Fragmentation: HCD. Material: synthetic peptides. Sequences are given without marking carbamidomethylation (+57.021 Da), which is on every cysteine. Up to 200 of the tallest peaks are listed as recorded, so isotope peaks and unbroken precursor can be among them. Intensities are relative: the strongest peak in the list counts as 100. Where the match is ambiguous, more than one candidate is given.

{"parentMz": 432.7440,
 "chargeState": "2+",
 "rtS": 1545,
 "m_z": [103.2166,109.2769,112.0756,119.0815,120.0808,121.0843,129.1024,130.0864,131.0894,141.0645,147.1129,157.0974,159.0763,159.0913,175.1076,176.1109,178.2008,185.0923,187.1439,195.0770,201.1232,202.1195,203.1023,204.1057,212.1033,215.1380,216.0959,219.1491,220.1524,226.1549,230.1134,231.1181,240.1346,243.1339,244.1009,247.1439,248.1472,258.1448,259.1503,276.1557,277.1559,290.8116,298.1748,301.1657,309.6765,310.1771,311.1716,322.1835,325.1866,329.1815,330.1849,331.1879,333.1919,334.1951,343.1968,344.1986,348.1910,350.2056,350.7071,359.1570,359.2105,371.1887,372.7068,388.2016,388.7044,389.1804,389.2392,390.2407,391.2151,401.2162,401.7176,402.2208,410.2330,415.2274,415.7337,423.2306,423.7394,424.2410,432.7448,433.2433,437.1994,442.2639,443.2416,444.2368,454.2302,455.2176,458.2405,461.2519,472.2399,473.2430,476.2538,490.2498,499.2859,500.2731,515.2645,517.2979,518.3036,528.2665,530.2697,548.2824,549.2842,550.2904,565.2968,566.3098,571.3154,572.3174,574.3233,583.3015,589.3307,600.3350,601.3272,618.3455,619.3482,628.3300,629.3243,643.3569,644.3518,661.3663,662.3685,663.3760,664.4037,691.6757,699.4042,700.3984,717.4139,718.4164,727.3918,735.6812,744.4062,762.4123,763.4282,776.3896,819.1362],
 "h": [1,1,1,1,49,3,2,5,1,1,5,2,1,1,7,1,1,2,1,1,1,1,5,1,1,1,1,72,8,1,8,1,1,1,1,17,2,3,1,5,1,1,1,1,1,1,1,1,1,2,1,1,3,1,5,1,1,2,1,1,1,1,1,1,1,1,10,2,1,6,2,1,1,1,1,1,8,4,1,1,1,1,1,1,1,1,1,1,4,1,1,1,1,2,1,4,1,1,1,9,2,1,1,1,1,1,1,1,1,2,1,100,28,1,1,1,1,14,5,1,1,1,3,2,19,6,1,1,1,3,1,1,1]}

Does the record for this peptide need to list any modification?
Negative.

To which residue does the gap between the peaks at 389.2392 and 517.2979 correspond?
gap=128.0587; residue=glutamine (Q); residue mass=128.0586

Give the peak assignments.
- 147.11: y_1
- 276.16: y_2
- 389.24: y_3
- 517.30: y_4
- 618.35: y_5
- 309.68: y_5++
- 717.41: y_6
- 359.21: y_6++
- 247.14: b_2
- 348.19: b_3
- 476.25: b_4
- 589.33: b_5
- 129.10: y_1-H2O
- 130.09: y_1-NH3
- 258.14: y_2-H2O
- 499.29: y_4-H2O
- 500.27: y_4-NH3
- 600.34: y_5-H2O
- 301.17: y_5-NH3++
- 699.40: y_6-H2O
- 350.21: y_6-H2O++
- 458.24: b_4-H2O
- 219.15: a_2
- 423.74: precursor-H2O++
- 432.74: precursor++
- 201.12: int VT
- 202.12: int TQ-CO
- 212.10: int TQ-H2O
- 215.14: int LE-CO
- 230.11: int TQ
- 243.13: int LE
- 311.17: int VTQ-H2O
- 325.19: int TQL-H2O
- 329.18: int VTQ
- 343.20: int TQL
- 442.26: int VTQL
- 472.24: int TQLE
- 120.08: imm. F
- 121.08: imm. F isotope
- 131.09: y_1-NH3 isotope
- 220.15: a_2 isotope
- 231.12: int TQ isotope
- 248.15: b_2 isotope
- 259.15: y_2-H2O isotope
- 277.16: y_2 isotope
- 310.18: y_5++ isotope
- 330.18: int VTQ isotope
- 344.20: int TQL isotope
- 350.71: y_6-H2O++ isotope
- 390.24: y_3 isotope
- 424.24: precursor-H2O++ isotope
- 433.24: precursor++ isotope
- 473.24: int TQLE isotope
- 518.30: y_4 isotope
- 619.35: y_5 isotope
- 718.42: y_6 isotope

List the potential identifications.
{"FVTQLEK": "high"}
Apparently also in the isolation window: TTLSQWK (2+), giving b_2 203.10, y_2 333.19, y_3 461.25, y_4 548.28, y_5 661.37, y_6 762.41